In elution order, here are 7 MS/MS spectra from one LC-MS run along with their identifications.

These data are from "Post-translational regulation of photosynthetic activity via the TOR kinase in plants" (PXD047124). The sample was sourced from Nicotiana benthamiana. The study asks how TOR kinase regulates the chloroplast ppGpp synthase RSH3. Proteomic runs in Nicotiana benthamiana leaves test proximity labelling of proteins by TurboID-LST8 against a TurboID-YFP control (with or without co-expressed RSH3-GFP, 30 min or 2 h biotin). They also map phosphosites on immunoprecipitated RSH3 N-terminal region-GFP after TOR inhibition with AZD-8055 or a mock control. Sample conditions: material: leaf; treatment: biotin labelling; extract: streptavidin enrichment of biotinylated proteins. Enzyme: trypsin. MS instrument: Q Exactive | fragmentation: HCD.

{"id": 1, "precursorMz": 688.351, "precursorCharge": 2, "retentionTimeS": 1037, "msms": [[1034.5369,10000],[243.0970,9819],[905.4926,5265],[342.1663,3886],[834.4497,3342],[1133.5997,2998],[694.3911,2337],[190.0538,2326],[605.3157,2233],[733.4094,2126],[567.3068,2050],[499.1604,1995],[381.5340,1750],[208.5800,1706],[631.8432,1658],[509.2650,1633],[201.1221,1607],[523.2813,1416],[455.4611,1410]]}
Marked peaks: 605.3157 [y5] | 733.4094 [y6] | 834.4497 [y7] | 905.4926 [y8] | 1034.5369 [y9] | 1133.5997 [y10] | 567.3068 [y10^2+] | 243.0970 [b2] | 342.1663 [b3] | 509.2650 [y9-17^2+]
Likeliest peptide: [+42.0106]-AEVEATKVETEK, 99%
Chemical formula: C58H98N14O24; Protein: Remorin-like isoform X1 (LOC104227621, A0A1U7WU25); Residues: 2-13

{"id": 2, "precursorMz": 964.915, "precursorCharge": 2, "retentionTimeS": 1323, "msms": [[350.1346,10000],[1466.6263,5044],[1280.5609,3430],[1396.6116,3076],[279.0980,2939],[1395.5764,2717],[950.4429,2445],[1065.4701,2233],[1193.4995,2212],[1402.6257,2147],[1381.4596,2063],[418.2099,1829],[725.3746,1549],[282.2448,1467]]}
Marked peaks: 418.2099 [y3] | 950.4429 [y8] | 1065.4701 [y9] | 1193.4995 [y10] | 1280.5609 [y11] | 1395.5764 [y12] | 1466.6263 [y13] | 279.0980 [b2] | 350.1346 [b3] | 1402.6257 [y13-64]
Likeliest peptide: YDALADSQDNTM[+15.9949]GLENR, 99%
Chemical formula: C77H121N23O33S

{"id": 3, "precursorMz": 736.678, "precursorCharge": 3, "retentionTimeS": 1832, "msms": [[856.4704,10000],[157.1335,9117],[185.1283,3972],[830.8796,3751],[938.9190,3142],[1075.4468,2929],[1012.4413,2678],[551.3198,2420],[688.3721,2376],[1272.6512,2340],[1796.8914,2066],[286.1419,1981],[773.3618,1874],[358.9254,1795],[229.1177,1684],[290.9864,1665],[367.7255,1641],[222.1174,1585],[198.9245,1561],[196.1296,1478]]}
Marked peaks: 551.3198 [y5] | 688.3721 [y6] | 856.4704 [y8] | 1272.6512 [y12] | 773.3618 [y15^2+] | 830.8796 [y16^2+] | 938.9190 [y18^2+] | 1012.4413 [y19^2+] | 185.1283 [b2] | 157.1335 [a2]
Likeliest peptide: ALFSEDSDASNSQPAHGSFLK, 90%
Chemical formula: C95H142N26O35

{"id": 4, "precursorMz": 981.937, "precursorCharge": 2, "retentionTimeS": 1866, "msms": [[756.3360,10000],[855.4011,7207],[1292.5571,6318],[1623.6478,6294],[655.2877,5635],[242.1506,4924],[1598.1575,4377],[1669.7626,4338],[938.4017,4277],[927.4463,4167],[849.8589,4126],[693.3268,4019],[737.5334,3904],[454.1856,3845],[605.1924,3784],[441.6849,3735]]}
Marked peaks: 655.2877 [y5] | 756.3360 [y6] | 855.4011 [y7] | 242.1506 [b3]
Likeliest peptide: IAGVDNTC[+57.0215]NYVTADFM[+15.9949]R, 90%
Chemical formula: C82H127N23O29S2; Protein: Methyltransferase (LOC104221372, A0A1U7VS68); Residues: 145-161

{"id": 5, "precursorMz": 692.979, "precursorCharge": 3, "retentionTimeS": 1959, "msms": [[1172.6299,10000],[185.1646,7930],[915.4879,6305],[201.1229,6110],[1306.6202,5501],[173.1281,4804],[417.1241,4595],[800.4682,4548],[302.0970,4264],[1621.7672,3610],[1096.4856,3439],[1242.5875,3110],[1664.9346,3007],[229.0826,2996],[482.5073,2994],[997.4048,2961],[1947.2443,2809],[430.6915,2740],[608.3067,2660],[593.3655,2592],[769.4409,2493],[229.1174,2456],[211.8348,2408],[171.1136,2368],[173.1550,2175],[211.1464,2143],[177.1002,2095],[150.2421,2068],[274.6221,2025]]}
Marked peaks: 608.3067 [y6] | 997.4048 [y9] | 1096.4856 [y10] | 1306.6202 [y12] | 229.0826 [b2]
Likeliest peptide: [+42.0106]-ADGEDIQPLVC[+57.0215]DNGTGM[+15.9949]VK, 90%
Chemical formula: C84H137N23O34S2

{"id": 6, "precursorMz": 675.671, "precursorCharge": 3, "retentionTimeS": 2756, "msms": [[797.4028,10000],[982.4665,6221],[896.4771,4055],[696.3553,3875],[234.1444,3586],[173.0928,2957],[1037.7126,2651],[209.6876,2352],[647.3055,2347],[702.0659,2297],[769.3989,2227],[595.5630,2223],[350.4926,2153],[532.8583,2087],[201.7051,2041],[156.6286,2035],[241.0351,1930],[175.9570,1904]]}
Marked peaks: 234.1444 [y2] | 696.3553 [y6] | 797.4028 [y7] | 896.4771 [y8] | 982.4665 [b9] | 173.0928 [int(TA)]
Likeliest peptide: GTVDVHEMLFVTADYLSK, 90%
Chemical formula: C91H141N21O29S

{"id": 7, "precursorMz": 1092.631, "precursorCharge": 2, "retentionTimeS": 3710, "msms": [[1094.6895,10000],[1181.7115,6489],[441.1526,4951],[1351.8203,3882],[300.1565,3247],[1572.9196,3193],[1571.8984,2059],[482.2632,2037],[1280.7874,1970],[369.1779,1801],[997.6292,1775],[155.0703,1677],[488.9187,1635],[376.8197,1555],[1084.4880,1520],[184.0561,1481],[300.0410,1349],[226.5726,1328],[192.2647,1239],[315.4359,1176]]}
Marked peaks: 997.6292 [y9] | 1094.6895 [y10] | 1181.7115 [y11] | 1280.7874 [y12] | 1351.8203 [y13] | 1571.8984 [y15] | 300.1565 [b3] | 482.2632 [b5-18]
Likeliest peptide: DALLSLGYAVSPPILDLLVSK, 90%
Chemical formula: C102H170N22O30